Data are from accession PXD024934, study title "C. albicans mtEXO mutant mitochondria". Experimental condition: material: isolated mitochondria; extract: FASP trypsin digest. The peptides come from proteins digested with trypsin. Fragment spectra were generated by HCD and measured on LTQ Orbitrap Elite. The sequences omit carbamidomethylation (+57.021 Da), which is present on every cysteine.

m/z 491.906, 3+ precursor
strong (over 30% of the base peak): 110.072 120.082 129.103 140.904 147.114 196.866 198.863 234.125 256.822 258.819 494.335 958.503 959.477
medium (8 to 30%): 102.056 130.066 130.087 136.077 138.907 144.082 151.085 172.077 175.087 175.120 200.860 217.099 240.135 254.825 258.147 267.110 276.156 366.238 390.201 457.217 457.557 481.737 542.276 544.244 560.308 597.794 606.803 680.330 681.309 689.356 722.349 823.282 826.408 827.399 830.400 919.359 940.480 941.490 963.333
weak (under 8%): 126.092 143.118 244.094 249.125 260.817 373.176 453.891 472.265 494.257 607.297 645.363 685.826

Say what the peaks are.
{"147.11": "y1 +K", "276.16": "y2 +E", "390.20": "y3 +N", "560.31": "y5 +GL", "689.36": "y6 +E", "826.41": "y7 +H", "542.28": "y9²⁺ +KE", "606.80": "y10²⁺ +E", "680.33": "y11²⁺ +F", "453.89": "y11³⁺", "129.10": "y1-H2O", "130.09": "y1-NH3", "258.15": "y2-H2O", "130.07": "y2-NH3²⁺", "373.18": "y3-NH3", "597.79": "y10-H2O²⁺", "234.13": "a2", "102.06": "immonium E", "110.07": "immonium H", "120.08": "immonium F"}

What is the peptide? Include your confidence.
NFEKEHEGLNEK
Confidence: 99%
Other contenders: none in contention